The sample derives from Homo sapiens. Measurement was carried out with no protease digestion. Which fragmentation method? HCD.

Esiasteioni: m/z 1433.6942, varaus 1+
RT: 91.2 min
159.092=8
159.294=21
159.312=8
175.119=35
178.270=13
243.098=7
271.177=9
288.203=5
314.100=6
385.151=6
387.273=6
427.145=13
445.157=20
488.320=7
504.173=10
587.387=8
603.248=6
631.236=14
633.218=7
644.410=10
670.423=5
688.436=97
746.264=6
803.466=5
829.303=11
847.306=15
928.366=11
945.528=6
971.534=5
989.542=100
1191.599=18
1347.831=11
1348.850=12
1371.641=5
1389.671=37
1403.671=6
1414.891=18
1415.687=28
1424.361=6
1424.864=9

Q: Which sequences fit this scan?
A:
1) [Acetyl]-AESDWDTVTVLR (0.99)

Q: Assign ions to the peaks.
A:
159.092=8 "W immonium"
159.294=21 "n/a"
159.312=8 "n/a"
175.119=35 "y1"
178.270=13 "n/a"
243.098=7 "b2"
271.177=9 "n/a"
288.203=5 "y2"
314.100=6 "n/a"
385.151=6 "n/a"
387.273=6 "y3"
427.145=13 "n/a"
445.157=20 "b4"
488.320=7 "y4"
504.173=10 "internal SDWD"
587.387=8 "y5"
603.248=6 "n/a"
631.236=14 "b5"
633.218=7 "n/a"
644.410=10 "n/a"
670.423=5 "y6-H2O"
688.436=97 "y6"
746.264=6 "b6"
803.466=5 "y7"
829.303=11 "b7-H2O"
847.306=15 "b7"
928.366=11 "b8-H2O"
945.528=6 "n/a"
971.534=5 "y8-H2O"
989.542=100 "y8"
1191.599=18 "y10"
1347.831=11 "n/a"
1348.850=12 "n/a"
1371.641=5 "n/a"
1389.671=37 "n/a"
1403.671=6 "n/a"
1414.891=18 "n/a"
1415.687=28 "parent-H2O"
1424.361=6 "n/a"
1424.864=9 "n/a"

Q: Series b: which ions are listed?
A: b2, b4, b5, b6 and b7.

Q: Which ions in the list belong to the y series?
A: y1, y2, y3, y4, y5, y6, y7, y8 and y10.

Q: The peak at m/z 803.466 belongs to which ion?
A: The ion observed at m/z 803.466 is y7. It represents the last 7 residues (DTVTVLR), charge 1+.